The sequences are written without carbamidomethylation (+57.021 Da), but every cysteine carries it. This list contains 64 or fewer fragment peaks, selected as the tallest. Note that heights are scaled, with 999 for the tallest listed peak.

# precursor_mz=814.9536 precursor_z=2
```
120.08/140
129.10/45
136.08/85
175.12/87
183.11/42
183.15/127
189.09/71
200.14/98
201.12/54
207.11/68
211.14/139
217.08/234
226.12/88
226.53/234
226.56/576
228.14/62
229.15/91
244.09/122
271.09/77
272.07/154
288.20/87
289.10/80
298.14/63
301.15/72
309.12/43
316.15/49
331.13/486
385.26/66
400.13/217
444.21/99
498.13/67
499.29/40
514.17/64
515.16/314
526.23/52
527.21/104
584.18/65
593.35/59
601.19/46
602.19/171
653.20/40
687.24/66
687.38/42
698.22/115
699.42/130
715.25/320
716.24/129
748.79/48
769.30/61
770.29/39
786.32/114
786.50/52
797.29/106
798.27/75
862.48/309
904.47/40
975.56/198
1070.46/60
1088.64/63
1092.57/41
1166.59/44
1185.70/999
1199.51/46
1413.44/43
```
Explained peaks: 136.08 immonium Y; 175.12 y1; 189.09 a2; 217.08 b2; 288.20 y2; 331.13 b3; 385.26 y3; 444.21 b4; 499.29 y4; 593.35 y10++; 699.42 y6; 862.48 y7; 975.56 y8; 1088.64 y9; 1185.70 y10
Sequence: SENLPLIYTVNPLR (high, 99%)
Modified residues: none | Precursor error: -0.4 ppm | Share of listed intensity explained: 38% | Backbone bonds with an ion: 11 of 13 | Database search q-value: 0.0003 | Measured neutral mass: 1627.893 Da | Residues whose order the peaks leave open: S1-E2, T9-V10

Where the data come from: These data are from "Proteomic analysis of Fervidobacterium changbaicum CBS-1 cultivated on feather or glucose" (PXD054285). Source organism: Fervidobacterium changbaicum. Experimental condition: strain: CBS-1; genome: CP026721. The peptides come from proteins digested with trypsin. Analysis was carried out on Orbitrap Exploris 480.